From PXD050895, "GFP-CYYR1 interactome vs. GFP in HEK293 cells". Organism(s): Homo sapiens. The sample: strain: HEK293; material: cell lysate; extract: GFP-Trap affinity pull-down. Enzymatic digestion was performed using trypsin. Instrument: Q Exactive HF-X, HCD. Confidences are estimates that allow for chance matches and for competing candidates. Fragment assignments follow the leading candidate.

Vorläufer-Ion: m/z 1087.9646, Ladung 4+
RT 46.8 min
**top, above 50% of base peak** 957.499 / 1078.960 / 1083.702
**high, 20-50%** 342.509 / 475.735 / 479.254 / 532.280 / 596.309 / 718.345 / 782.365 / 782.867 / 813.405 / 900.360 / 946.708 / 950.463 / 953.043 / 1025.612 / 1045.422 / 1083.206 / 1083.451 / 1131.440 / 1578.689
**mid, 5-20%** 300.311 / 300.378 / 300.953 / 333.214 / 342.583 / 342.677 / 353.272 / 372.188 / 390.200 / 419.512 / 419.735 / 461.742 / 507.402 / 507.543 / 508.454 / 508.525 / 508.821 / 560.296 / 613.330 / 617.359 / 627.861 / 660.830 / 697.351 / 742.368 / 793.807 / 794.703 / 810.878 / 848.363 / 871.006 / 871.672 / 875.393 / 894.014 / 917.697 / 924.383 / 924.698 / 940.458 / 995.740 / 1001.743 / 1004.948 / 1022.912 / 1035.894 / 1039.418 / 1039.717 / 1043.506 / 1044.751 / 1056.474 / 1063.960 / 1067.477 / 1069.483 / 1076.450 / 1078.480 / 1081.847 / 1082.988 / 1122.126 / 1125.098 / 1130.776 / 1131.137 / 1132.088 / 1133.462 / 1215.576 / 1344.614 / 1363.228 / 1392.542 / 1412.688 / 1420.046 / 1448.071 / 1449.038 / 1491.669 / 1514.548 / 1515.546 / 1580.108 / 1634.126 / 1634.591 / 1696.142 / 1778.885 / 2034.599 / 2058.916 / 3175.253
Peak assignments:
372.188 y3-H2O
390.200 y3
475.735 b8^2+
479.254 y9^2+
532.280 b9^2+
596.309 b10^2+
613.330 b5
617.359 y5
660.830 b11^2+
718.345 b12^2+
742.368 b6
782.365 b13^2+
782.867 b13^2+ isotope
810.878 b14^2+
813.405 b7
871.672 b22^3+
875.393 b15^2+
924.383 b24^3+
940.458 y9-NH3
950.463 b8
957.499 y9
1045.422 b27^3+
1083.451 prec-H2O^4+
1083.702 prec-NH3^4+
1131.440 b29^3+
1215.576 y11
1344.614 y12
1491.669 y13
1578.689 y14
Candidate sequences:
1. LLRDDEAHLQEDQGEEECFHDCSASFEEEPGADKVENK: fairly high, 90%
Mods: none | Calculated mass: 4347.8445 Da | Intensity explained: 44% | From protein: Tetratricopeptide repeat protein 1 (TTC1, Q99614) | Protein's organism: Homo sapiens | Measured neutral mass: 4347.829 Da | Order not fixed by the main ion series: L1-D5, E16-C22, S23-A24, P30-D33, K34-V35, E36-K38